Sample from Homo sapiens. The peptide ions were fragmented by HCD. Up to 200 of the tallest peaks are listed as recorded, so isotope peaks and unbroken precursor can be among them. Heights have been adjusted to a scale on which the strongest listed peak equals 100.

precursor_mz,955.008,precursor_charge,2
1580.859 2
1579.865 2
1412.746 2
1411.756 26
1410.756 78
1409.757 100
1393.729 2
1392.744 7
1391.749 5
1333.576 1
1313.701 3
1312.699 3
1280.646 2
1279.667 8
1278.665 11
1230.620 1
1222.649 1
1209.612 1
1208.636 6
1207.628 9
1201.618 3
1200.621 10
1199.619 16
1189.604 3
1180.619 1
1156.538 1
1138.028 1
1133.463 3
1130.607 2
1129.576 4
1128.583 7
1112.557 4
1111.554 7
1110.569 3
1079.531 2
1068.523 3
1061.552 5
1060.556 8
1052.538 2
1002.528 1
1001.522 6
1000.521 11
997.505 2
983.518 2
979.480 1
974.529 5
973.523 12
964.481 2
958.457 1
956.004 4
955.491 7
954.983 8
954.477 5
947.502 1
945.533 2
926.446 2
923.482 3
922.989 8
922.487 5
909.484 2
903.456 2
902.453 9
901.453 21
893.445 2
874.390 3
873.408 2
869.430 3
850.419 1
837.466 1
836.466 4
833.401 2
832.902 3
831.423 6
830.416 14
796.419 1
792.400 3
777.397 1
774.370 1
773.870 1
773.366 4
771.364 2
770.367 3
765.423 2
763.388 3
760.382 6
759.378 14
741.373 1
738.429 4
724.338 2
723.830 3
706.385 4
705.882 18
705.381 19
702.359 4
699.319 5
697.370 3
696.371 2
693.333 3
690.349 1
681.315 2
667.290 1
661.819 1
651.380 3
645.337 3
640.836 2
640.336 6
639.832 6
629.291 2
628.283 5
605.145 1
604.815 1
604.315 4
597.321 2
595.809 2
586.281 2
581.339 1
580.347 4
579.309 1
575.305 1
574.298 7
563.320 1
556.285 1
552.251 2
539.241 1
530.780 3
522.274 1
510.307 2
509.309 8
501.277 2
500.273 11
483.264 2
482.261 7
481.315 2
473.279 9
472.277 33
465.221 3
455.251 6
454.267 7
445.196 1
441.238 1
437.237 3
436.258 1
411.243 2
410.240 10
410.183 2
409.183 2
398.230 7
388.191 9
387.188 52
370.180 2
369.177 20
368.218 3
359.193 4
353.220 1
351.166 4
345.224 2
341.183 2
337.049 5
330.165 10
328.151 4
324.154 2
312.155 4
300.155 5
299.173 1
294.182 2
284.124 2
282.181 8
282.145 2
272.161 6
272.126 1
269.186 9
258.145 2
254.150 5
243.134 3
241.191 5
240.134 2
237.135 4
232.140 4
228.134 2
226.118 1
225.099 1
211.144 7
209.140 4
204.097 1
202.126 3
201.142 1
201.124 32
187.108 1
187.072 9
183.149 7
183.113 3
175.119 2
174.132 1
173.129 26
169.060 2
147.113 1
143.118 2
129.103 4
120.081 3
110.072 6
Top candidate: SLEGIPLAQVAAGGAHSFAL
P(correct): 0.90
Chemical formula: C86H137N23O26 | Calculated mass: 1908.0105 Da | Share of listed intensity explained: 66% | Order not shown by the fragments: S1-L2, S17-L20
What each peak is: 437.237 is y(4); 574.298 is y(5); 645.337 is y(6); 702.359 is y(7); 759.378 is y(8); 830.416 is y(9); 901.453 is y(10); 1000.521 is y(11); 1128.583 is y(12); 1199.619 is y(13); 1312.699 is y(14); 1409.757 is y(15); 705.381 is y(15)^2; 1579.865 is y(17); 201.124 is b(2); 330.165 is b(3); 387.188 is b(4); 500.273 is b(5); 597.321 is b(6); 556.285 is y(5)-18; 741.373 is y(8)-18; 1110.569 is y(12)-18; 1111.554 is y(12)-17; 1391.749 is y(15)-18; 696.371 is y(15)-18^2; 183.113 is b(2)-18; 312.155 is b(3)-18; 369.177 is b(4)-18; 482.261 is b(5)-18; 579.309 is b(6)-18; 173.129 is a(2); 359.193 is a(4); 472.277 is a(5); 169.060 is int EG-18; 183.149 is int IP-28; 187.072 is int EG; 211.144 is int IP; 225.099 is int HS; 228.134 is int QV; 243.134 is int LE; 282.145 is int LEG-18; 282.181 is int PLA; 299.173 is int AQV; 300.155 is int LEG; 410.240 is int PLAQ; 509.309 is int PLAQV; 580.347 is int PLAQVA; 110.072 is immonium H; 120.081 is immonium F; 174.132 is a(2) M+1; 202.126 is b(2) M+1; 370.180 is b(4)-18 M+1; 388.191 is b(4) M+1; 411.243 is int PLAQ M+1; 473.279 is a(5) M+1; 483.264 is b(5)-18 M+1; 501.277 is b(5) M+1; 575.305 is y(5) M+1; 705.882 is y(15)^2 M+1; 706.385 is y(15)^2 M+2; 760.382 is y(8) M+1; 831.423 is y(9) M+1; 902.453 is y(10) M+1; 903.456 is y(10) M+2; 1001.522 is y(11) M+1; 1002.528 is y(11) M+2; 1112.557 is y(12)-17 M+1; 1200.621 is y(13) M+1; 1201.618 is y(13) M+2; 1313.701 is y(14) M+1; 1392.744 is y(15)-18 M+1; 1410.756 is y(15) M+1; 1411.756 is y(15) M+2; 1580.859 is y(17) M+1